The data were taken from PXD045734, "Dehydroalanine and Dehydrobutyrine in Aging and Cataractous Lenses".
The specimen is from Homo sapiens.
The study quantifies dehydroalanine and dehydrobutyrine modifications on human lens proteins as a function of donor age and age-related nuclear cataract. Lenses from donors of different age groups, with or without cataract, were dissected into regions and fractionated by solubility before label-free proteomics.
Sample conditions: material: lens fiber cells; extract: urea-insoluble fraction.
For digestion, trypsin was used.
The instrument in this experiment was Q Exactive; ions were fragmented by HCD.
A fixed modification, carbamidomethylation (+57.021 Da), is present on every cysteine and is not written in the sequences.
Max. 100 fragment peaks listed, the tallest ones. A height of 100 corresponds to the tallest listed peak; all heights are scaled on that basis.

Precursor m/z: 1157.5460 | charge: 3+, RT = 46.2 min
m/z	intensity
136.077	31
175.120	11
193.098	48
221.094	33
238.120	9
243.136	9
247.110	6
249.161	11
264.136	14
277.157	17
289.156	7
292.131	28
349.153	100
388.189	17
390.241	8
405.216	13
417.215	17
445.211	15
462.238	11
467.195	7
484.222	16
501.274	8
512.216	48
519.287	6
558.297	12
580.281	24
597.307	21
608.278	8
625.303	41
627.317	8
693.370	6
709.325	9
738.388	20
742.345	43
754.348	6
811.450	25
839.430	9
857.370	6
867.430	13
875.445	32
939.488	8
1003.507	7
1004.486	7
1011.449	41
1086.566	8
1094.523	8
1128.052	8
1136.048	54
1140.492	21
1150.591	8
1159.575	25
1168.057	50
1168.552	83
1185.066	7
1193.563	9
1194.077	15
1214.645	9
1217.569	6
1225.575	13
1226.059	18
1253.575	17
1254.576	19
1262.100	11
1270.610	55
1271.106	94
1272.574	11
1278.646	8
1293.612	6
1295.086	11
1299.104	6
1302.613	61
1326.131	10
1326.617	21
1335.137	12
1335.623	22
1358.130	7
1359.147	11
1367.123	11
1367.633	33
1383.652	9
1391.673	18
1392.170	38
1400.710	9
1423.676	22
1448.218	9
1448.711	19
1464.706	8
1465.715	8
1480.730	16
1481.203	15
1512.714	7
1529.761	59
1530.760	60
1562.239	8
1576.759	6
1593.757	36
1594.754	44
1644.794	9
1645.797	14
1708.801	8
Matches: {"GYQYLLEPGDFRHWN[Deamidated]EWGAFQPQM[Oxidation]QSLR": "probable"}
Modifications: deamidation on N15 and oxidation on M24
Formula: C159H220N42O45S
Precursor mass error: +6.4 ppm
Explained intensity: 67%
Bonds covered: 18 of 27
Protein: Beta-crystallin B1 (CRYBB1, P53674)
Protein positions: 203-230
Stretches of unproven order: G1-Y2, P8-G9, R12-H13, G18-A19, P22-L27
Assigned peaks:
m/z 136.077: imm(Y)
m/z 175.120: y_1
m/z 193.098: a_2
m/z 221.094: b_2
m/z 349.153: b_3
m/z 390.241: int. YLL
m/z 405.216: int. QYL
m/z 484.222: a_4
m/z 512.216: b_4
m/z 519.287: int. YLLE
m/z 597.307: a_5
m/z 608.278: b_5-NH3
m/z 625.303: b_5
m/z 627.317: int. FRHW
m/z 738.388: b_6
m/z 811.450: y_7-CH4SO
m/z 839.430: a_7
m/z 867.430: b_7
m/z 875.445: y_7
m/z 1003.507: y_8
m/z 1004.486: b_9-NH3
m/z 1094.523: y_17²⁺
m/z 1136.048: y_18-CH4SO²⁺
m/z 1150.591: y_9
m/z 1168.057: y_18²⁺
m/z 1168.552: y_18²⁺ M+1
m/z 1193.563: y_19-CH4SO²⁺
m/z 1225.575: y_19²⁺
m/z 1226.059: b_20-NH3²⁺
m/z 1270.610: y_21-CH4SO²⁺
m/z 1271.106: y_21-CH4SO²⁺ M+1
m/z 1278.646: y_11
m/z 1293.612: y_21-H2O²⁺
m/z 1302.613: y_21²⁺
m/z 1358.130: y_22-H2O²⁺
m/z 1367.123: y_22²⁺
m/z 1367.633: y_22²⁺ M+1
m/z 1391.673: y_23-CH4SO²⁺
m/z 1392.170: y_23-CH4SO²⁺ M+1
m/z 1400.710: y_12-CH4SO
m/z 1423.676: y_23²⁺
m/z 1464.706: y_12
m/z 1465.715: y_12 M+1
m/z 1529.761: y_13-CH4SO
m/z 1530.760: y_13-CH4SO M+1
m/z 1576.759: b_13
m/z 1593.757: y_13
m/z 1594.754: y_13 M+1
m/z 1644.794: y_14-CH4SO
m/z 1645.797: y_14-CH4SO M+1
m/z 1708.801: y_14